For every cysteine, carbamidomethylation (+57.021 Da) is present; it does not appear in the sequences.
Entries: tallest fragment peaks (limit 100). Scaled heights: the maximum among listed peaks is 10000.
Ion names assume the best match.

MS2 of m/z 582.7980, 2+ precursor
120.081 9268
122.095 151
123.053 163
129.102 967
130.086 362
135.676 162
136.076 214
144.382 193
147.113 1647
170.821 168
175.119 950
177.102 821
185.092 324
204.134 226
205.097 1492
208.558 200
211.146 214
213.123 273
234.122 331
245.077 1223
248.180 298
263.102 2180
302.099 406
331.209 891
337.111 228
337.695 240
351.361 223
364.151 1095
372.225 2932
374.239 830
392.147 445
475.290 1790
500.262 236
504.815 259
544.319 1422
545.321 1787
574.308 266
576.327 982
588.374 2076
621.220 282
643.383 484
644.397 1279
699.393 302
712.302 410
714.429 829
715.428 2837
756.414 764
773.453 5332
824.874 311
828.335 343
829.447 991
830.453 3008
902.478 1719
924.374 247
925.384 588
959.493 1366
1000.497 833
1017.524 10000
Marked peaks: y1 147.11, y3 374.24, y4 475.29, y5 588.37, y7 773.45, y9 1017.52, b2 263.10, b3 392.15, y1-H2O 129.10, y1-NH3 130.09, y7-NH3 756.41, y9-NH3 1000.50, y9-H2O++ 500.26, a3 364.15, int(N(+0.98)E) 245.08, int(N(+0.98)EG) 302.10, imm. F 120.08
Ranking:
1. FN(+0.98)EGQLTNIK - 99%
PTMs: deamidation on N2
Theoretical neutral mass: 1163.5823 Da
Share of listed intensity explained: 56%
Cleavages seen: 7 of 9
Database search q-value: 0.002
Neutral mass: 1163.581 Da

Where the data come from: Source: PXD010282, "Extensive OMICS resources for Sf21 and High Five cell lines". Organisms in this study: Spodoptera frugiperda and Trichoplusia ni. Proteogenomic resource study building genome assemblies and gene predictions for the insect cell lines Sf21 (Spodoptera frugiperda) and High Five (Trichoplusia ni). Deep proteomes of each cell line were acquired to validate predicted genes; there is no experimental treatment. Conditions of this sample: strain: High Five; material: cells; extract: tryptic peptides, high pH reversed-phase prefractionated; method: MaxQuant Andromeda peak list, HCD FTMS. Digestion enzyme: trypsin. Fragments with a clear isotope pattern were recalculated as singly charged ions.